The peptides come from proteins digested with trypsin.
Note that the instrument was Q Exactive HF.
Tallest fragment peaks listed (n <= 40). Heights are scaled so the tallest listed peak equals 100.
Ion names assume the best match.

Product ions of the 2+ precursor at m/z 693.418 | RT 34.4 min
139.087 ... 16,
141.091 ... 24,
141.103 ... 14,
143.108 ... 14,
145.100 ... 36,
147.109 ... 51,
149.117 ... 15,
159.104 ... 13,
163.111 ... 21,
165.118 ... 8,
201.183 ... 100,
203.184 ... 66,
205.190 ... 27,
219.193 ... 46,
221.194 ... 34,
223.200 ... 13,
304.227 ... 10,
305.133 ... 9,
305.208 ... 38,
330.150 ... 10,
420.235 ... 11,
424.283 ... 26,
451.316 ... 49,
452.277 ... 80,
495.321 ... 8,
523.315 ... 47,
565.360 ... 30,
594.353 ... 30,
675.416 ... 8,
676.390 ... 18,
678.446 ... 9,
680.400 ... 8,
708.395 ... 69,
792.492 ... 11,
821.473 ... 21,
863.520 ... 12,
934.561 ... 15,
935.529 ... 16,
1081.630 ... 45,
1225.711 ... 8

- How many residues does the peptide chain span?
  Residue count: 7.

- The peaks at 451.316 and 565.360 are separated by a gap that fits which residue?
  The separation is 114.044, consistent with asparagine (N) at residue mass 114.043.

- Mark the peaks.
  a1 (424.283); y1 (451.316); b1 (452.277); a2 (495.321); b2 (523.315); y2 (565.360); b3 (594.353); y3 (678.446); a4 (680.400); b4 (708.395); y4 (792.492); b5 (821.473); y5 (863.520); y6 (934.561); b6 (935.529)

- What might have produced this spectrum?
  (+304.21)-FAANINK(+304.21)
Assignment confidence: near certain

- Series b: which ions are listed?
  b1, b2, b3, b4, b5 and b6.

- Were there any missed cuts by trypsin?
  No.

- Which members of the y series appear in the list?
  y1, y2, y3, y4, y5 and y6.